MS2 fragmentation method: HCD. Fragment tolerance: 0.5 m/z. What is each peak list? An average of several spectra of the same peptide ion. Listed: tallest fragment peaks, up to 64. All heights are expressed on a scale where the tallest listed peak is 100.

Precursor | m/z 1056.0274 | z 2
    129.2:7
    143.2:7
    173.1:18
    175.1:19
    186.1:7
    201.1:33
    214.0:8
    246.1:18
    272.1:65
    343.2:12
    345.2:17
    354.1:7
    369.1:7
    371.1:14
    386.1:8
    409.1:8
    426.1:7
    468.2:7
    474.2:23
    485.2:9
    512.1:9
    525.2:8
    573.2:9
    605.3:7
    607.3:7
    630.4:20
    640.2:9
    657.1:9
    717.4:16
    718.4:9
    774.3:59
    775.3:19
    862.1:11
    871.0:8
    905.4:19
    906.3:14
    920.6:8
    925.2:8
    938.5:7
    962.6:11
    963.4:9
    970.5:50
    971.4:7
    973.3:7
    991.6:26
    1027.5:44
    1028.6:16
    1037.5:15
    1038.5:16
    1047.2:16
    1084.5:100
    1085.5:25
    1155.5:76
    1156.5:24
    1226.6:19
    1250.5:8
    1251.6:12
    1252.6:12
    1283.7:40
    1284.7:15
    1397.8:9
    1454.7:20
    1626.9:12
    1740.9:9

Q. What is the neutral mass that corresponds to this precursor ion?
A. 2110.040 Da, where the mass equals 2 times (m/z − 1.00728).

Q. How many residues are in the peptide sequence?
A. Number of residues: 24.

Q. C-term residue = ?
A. Arginine (R).

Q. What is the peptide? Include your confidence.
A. SLAVNGDGNGAAGGPVGSGVEVAR (prob. 0.99)

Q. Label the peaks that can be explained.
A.
173.1: a2
175.1: y1
201.1: b2
246.1: y2
272.1: b3
343.2: a4
345.2: y3
354.1: b4-NH3
371.1: b4
468.2: b5-NH3
474.2: y4
485.2: b5
525.2: b6-NH3
573.2: y5
630.4: y6
640.2: b7-NH3
717.4: y7
718.4: y7 iso1
774.3: y8
775.3: y8 iso1
862.1: y20-H2O^2
871.0: y20^2
920.6: y21^2
938.5: b11-H2O
970.5: y10
971.4: y10 iso1
1027.5: y11 or b12
1047.2: precursor-H2O^2
1084.5: y12 or b13
1155.5: y13
1156.5: y13 iso1
1226.6: y14
1283.7: y15
1284.7: y15 iso1
1397.8: y16
1454.7: y17
1626.9: y19
1740.9: y20

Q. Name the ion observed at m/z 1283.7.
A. For m/z 1283.7, the assignment is y15: the last 15 residues (GAAGGPVGSGVEVAR), charge 1+.

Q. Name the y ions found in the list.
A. y1, y2, y3, y4, y5, y6, y7, y8, y10, y13, y14, y15, y16, y17, y19, y20 and y21.

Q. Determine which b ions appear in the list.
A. b2, b3, b4 and b5.